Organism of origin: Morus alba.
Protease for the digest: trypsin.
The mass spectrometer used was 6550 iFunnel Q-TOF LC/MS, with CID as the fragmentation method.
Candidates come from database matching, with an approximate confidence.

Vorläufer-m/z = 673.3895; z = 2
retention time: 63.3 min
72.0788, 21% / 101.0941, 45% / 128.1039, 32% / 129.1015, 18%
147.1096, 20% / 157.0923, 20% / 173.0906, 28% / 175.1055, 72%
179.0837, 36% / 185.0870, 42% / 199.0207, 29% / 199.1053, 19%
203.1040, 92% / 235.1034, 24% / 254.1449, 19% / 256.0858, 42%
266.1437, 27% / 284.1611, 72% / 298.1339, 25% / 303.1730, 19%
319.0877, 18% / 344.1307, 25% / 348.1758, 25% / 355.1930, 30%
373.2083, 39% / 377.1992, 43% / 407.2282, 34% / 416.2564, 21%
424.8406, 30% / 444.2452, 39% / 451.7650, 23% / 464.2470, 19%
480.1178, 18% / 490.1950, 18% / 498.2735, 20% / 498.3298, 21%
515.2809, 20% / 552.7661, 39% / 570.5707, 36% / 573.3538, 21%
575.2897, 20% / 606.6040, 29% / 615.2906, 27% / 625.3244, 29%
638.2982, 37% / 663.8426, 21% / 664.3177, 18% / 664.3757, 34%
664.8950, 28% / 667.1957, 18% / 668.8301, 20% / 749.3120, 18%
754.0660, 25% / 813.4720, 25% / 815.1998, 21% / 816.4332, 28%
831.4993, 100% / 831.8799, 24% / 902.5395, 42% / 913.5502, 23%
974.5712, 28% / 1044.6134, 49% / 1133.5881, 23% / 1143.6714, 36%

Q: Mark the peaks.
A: 407.2282 = y3; 831.4993 = y7; 416.2564 = y7^2; 902.5395 = y8; 451.7650 = y8^2; 1044.6134 = y10; 1143.6714 = y11; 203.1040 = b2; 373.2083 = b4; 444.2452 = b5; 515.2809 = b6; 129.1015 = y1-18; 813.4720 = y7-18; 284.1611 = b3-18; 355.1930 = b4-18; 175.1055 = a2; 664.3757 = p-18^2; 72.0788 = imm V

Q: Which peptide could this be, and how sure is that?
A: TTVAAAPLLTPYK (99%)

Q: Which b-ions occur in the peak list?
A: b2, b4, b5 and b6.

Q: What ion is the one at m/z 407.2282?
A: mz=407.2282; ion=y3; description=the last 3 residues (PYK), charge 1+

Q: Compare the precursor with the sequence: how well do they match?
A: -0.6 ppm, based on a calculated m/z of 673.3899.